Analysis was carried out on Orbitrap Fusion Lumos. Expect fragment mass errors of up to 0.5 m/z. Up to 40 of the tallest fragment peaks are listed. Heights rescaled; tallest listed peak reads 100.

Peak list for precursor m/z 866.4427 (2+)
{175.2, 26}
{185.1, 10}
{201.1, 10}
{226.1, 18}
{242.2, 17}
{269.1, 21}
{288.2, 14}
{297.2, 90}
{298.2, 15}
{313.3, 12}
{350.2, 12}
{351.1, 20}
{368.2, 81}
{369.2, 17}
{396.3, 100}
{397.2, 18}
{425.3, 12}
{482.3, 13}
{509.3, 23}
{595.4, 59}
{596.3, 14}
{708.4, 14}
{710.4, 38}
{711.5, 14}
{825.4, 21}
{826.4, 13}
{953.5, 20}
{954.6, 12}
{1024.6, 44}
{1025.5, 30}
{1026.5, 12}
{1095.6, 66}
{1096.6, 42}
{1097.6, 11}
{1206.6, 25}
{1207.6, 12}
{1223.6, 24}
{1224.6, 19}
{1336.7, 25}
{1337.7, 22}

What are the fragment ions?
y1 175.2
b2 226.1
a3 269.1
y2 288.2
b3 297.2
a4 368.2
b4 396.3
b4 isotope 397.2
y3 425.3
y4 482.3
b5 509.3
y5 595.4
y5 isotope 596.3
b7 708.4
y6 710.4
y6 isotope 711.5
y7 825.4
y7 isotope 826.4
y8 953.5
y8 isotope 954.6
y9 1024.6
y9 isotope 1025.5
y10 1095.6
y10 isotope 1096.6
y11-NH3 1206.6
y11-NH3 isotope 1207.6
y11 1223.6
y11 isotope 1224.6
y12 1336.7
y12 isotope 1337.7

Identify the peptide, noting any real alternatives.
- (-nh3)-QNAVLQAAQDDLGHLR [confident, 99%]

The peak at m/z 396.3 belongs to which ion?
The peak at m/z 396.3 is the ion b4, which here means the first 4 residues (QNAV), charge 1+.

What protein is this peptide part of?
Rab GTPase-binding effector protein 1 (Rabep1, O35551), residues 60 to 75.

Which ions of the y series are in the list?
y1, y2, y3, y4, y5, y6, y7, y8, y9, y10, y11 and y12.

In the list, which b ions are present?
b2, b3, b4, b5 and b7.